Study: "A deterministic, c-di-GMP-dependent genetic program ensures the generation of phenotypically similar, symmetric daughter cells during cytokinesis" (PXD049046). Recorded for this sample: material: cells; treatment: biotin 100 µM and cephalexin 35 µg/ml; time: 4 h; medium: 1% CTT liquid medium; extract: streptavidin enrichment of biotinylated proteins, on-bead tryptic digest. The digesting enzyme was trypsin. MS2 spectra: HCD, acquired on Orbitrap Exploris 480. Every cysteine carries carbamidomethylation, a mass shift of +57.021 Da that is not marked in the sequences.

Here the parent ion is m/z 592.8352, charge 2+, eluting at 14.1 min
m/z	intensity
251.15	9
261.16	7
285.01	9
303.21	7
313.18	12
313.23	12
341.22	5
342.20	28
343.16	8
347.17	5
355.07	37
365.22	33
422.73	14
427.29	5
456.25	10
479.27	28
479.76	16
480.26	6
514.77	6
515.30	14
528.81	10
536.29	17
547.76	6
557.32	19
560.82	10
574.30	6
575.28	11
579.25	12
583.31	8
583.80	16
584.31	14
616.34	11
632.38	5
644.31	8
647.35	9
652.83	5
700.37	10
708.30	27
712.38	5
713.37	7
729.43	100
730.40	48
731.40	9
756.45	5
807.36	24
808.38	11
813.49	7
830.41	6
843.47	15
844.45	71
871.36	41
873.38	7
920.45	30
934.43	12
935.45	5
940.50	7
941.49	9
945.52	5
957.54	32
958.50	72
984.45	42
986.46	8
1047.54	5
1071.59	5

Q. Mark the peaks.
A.
y5+: 632.38
y6+ +P: 729.43
y6++: 365.22
y7+ +D: 844.45
y7++: 422.73
y8+ +I: 957.54
y8++: 479.27
y9++ +V: 528.81
y10++ +G: 557.32
b4+: 341.22
b5+ +D: 456.25
y8-NH3+: 940.50
a4+: 313.23

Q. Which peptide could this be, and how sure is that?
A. AGVIDPTKVER (firm)
Likely interfering peptide: AQLYEQM(ox)ER (2+), giving y4+ 579.25, y5+ 708.30, y6+ 871.36, y7+ 984.45